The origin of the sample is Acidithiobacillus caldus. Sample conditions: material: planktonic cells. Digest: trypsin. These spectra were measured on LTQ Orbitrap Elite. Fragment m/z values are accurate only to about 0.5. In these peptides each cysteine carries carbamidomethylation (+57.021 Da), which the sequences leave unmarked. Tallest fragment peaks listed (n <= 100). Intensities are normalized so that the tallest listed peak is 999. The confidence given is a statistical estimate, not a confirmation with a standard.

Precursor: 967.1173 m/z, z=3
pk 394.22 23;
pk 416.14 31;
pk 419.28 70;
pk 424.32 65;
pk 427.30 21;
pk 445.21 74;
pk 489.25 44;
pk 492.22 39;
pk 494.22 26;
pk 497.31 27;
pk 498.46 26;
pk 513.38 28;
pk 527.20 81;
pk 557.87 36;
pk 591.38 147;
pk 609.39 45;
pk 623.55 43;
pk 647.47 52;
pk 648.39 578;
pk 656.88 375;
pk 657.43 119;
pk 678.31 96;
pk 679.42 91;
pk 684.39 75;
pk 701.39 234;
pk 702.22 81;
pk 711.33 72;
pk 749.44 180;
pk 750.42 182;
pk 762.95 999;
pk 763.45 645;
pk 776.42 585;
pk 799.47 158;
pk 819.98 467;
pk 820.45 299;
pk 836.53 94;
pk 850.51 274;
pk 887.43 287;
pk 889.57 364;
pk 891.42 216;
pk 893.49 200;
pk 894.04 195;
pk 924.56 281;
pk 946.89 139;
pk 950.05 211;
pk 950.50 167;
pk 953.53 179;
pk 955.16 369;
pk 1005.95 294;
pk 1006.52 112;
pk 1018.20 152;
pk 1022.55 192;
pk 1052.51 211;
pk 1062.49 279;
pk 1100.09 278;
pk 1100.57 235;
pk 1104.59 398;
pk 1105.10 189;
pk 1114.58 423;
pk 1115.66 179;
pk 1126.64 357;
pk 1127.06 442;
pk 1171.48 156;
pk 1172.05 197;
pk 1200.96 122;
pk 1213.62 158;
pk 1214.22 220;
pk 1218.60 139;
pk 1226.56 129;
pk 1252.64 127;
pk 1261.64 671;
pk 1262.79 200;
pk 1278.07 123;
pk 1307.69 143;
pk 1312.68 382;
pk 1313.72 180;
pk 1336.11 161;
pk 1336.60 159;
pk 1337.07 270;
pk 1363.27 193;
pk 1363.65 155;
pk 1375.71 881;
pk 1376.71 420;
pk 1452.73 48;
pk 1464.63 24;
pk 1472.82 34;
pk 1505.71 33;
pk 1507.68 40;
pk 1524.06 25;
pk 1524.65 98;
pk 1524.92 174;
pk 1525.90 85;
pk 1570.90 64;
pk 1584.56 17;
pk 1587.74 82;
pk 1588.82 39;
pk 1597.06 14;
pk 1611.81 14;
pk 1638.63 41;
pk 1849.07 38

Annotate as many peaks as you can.
y3 at 419.28, y5 at 591.38, y6 at 648.39, y7 at 776.42, y8 at 889.57, y8(2+) at 445.21, y9 at 1052.51, y11 at 1312.68, y11(2+) at 656.88, y13 at 1524.65, y13(2+) at 762.95, y14(2+) at 819.98, y15(2+) at 893.49, y16(2+) at 950.05, y19(2+) at 1100.09, y21(2+) at 1213.62, y22(2+) at 1278.07, b6 at 701.39, b8 at 887.43, b10 at 1114.58, b10(2+) at 557.87, b11 at 1261.64, b12 at 1375.71, b13 at 1472.82, b14 at 1587.74, b16(2+) at 924.56, b17(2+) at 1005.95, b18(2+) at 1062.49, b19(2+) at 1126.64, b24(2+) at 1363.27, y13-NH3 at 1507.68, b6-NH3 at 684.39, b6 iso1 at 702.22, b10 iso1 at 1115.66, b11 iso1 at 1262.79, y11 iso1 at 1313.72, b12 iso1 at 1376.71, b14 iso1 at 1588.82

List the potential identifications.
{"NVMEQVADNLFNPDPYYIQGGDMIR": "99%"}